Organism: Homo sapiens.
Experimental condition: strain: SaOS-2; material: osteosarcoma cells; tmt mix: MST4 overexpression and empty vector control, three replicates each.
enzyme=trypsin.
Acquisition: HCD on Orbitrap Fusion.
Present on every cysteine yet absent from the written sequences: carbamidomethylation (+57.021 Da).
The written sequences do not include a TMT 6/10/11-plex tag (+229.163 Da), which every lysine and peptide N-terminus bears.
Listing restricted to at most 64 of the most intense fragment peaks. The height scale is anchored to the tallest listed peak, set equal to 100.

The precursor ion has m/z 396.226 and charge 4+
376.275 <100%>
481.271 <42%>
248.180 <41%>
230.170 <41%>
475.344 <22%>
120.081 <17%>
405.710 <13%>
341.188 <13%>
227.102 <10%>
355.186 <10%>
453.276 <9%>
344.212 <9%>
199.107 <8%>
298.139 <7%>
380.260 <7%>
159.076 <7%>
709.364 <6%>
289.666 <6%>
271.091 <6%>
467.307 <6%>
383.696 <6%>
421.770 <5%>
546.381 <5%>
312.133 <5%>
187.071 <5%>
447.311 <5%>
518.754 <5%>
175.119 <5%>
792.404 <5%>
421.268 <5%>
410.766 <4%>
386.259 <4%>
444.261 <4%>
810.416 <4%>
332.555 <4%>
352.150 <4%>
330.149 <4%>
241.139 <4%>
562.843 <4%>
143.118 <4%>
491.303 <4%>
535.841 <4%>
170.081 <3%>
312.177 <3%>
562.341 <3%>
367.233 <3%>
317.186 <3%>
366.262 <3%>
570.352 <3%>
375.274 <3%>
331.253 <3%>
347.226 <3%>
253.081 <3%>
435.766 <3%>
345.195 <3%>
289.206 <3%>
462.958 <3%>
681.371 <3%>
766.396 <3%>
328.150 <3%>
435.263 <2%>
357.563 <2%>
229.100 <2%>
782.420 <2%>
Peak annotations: 376.275 [y1]; 475.344 [y2]; 546.381 [y3]; 344.212 [b1]; 481.271 [b2]; 241.139 [b2²⁺]; 289.666 [b3²⁺]; 709.364 [b4]; 355.186 [b4²⁺]; 810.416 [b5]; 405.710 [b5²⁺]; 518.754 [b7²⁺]; 792.404 [b5-H2O]; 453.276 [a2]; 681.371 [a4]; 782.420 [a5]; 199.107 [internal TP]; 227.102 [internal PE]; 229.100 [internal PM]; 298.139 [internal PEA]; 328.150 [internal TPE]; 330.149 [internal PMT]; 230.170 [whole tag]
Peptide candidates:
1. NHPMTPEAVK [99%]
PTMs: only the fixed ones; Chemical formula: C64[13C]8H118N16[15N]2O19S; Bonds covered: 8 of 9; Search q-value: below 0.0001; Protein match: Peroxisomal multifunctional enzyme type 2 (HSD17B4, P51659); Precursor neutral mass: 1580.875 Da; Residues whose order the peaks leave open: P6-E7